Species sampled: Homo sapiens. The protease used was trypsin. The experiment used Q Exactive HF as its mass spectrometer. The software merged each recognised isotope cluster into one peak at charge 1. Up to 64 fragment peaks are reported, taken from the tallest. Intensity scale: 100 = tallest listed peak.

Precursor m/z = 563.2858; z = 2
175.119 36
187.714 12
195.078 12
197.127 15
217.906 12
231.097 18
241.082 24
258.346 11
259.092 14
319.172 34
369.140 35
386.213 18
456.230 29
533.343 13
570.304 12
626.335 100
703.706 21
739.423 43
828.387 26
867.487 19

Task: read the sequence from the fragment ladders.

Neutral precursor mass: 1124.557 Da, from m/z 563.2858 at charge 2+.

In the y series, reading runs from the C-terminus and begins at water plus a proton (19.018):
y1 175.119: +156.101 = R
y3 319.172: +144.053 = a gap consistent with G + S
y4 456.230: +137.058 = H
y6 626.335: +170.105 = a gap consistent with A + V, or G + L/I
y7 739.423: +113.088 = L/I
y8 867.487: +128.064 = Q
Intact peptide (MH+) less the final y ion: 258.08 = maybe E + E

Result: [258.08 Da]QL[170.105 Da]H[144.053 Da]R, incomplete where a mass is shown. Read L as L or I.

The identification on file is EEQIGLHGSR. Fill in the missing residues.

The gap of 258.08 is EE, calculated 258.085.
The gap of 170.105 is GL, calculated 170.106.
The gap of 144.053 is GS, calculated 144.053.
Calculated mass 1124.557 Da; observed 1124.557 Da.

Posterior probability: 99%
Assignments:
m/z 175.119: y1
m/z 231.097: a2
m/z 241.082: b2-H2O
m/z 259.092: b2
m/z 319.172: y3
m/z 369.140: b3-H2O
m/z 456.230: y4
m/z 626.335: y6
m/z 739.423: y7
m/z 867.487: y8